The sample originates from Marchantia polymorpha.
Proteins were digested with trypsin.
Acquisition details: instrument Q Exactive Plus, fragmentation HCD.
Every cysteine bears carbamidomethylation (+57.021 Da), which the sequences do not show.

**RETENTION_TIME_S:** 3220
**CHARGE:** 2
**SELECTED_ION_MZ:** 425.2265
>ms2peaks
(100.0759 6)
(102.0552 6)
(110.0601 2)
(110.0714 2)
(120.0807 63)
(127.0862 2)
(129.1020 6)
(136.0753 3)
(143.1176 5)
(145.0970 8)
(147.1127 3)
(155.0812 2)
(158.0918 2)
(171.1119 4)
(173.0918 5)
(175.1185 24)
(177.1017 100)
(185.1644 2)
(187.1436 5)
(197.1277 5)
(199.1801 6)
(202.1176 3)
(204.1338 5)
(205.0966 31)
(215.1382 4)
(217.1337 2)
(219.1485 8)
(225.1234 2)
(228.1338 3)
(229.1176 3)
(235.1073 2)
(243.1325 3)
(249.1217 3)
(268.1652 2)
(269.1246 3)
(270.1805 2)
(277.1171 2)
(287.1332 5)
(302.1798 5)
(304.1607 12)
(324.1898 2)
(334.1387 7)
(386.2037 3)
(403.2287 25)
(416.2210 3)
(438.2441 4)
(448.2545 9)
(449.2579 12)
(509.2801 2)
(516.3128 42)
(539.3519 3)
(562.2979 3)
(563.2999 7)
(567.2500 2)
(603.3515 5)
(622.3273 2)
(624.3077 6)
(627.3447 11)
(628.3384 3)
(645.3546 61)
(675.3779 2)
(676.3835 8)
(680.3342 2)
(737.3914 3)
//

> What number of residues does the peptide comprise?
It has 7 residues.

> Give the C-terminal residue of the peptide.
Arginine (R).

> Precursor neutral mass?
Result 848.438 Da; calc: (m/z − 1.00728) × 2.

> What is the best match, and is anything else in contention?
1) GFELVER (prob. 0.99)

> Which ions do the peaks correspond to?
102.0552 (immonium E); 120.0807 (immonium F); 158.0918 (y1-NH3); 175.1185 (y1); 177.1017 (a2); 205.0966 (b2); 215.1382 (int(EL-CO)); 225.1234 (int(EL-H2O)); 229.1176 (int(VE)); 243.1325 (int(EL)); 249.1217 (int(FE-CO)); 277.1171 (int(FE)); 287.1332 (y2-NH3); 304.1607 (y2); 334.1387 (b3); 386.2037 (y3-NH3); 403.2287 (y3); 416.2210 (parent-H2O 2+); 516.3128 (y4); 627.3447 (y5-H2O); 645.3546 (y5)

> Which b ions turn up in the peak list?
b2 and b3.

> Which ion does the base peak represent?
The peak at m/z 177.1017 is a2: the first 2 residues (GF), charge 1+, minus CO.

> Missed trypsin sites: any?
Count: 0.

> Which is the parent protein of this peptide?
2-C-methyl-D-erythritol 4-phosphate cytidylyltransferase, chloroplastic (Mp_3g06780, A0AAF6AY45), residues 272 to 278; the same sequence is also encoded elsewhere (other genes: 1).